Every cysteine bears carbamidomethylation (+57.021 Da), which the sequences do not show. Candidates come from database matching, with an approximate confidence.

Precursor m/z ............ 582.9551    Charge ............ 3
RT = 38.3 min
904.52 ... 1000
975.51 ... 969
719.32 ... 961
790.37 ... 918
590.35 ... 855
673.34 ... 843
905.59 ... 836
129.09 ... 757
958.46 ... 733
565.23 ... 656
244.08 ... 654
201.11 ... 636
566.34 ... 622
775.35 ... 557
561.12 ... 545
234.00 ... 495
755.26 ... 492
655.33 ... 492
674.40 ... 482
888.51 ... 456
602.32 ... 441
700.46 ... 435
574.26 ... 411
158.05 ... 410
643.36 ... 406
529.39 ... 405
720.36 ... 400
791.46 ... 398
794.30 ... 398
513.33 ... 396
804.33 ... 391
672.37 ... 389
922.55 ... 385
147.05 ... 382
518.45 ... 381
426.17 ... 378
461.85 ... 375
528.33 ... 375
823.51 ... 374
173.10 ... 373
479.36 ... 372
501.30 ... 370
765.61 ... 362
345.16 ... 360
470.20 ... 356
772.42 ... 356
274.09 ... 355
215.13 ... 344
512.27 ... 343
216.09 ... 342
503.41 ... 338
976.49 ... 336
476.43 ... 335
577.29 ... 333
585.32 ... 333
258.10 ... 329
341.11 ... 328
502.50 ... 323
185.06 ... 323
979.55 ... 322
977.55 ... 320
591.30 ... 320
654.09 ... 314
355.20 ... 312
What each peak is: 147.05 is y1+ | 476.43 is y4+ | 590.35 is y5+ | 719.32 is y6+ | 790.37 is y7+ | 904.52 is y8+ | 975.51 is y9+ | 173.10 is b2+ | 602.32 is b7+ | 673.34 is b8+ | 772.42 is b9+ | 479.36 is b11++ | 129.09 is y1-H2O+ | 577.29 is precursor-H2O+++ | 591.30 is y5+ M+1 | 674.40 is b8+ M+1 | 720.36 is y6+ M+1 | 791.46 is y7+ M+1 | 976.49 is y9+ M+1
First choice: ATGVSGEAVANAENELSK
Estimated probability: 0.99
Modified residues: none; Elemental formula: C71H119N21O30; Theoretical neutral mass: 1745.8432 Da; Bonds covered: 10 of 17; Residues the ladder does not order: A1-T2, G3-E7, E15-S17

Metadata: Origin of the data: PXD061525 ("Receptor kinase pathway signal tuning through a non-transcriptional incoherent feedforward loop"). Organism of origin: Arabidopsis thaliana. Sample details: treatment: CLE45 peptide; material: roots; dose: 20 nM; time: 3 h treatment; extract: anti-GFP immunoprecipitate, gel lane 15-250 kDa. Cleavage enzyme: trypsin. MS used: Orbitrap Fusion. Fragment tolerance: 0.5 m/z.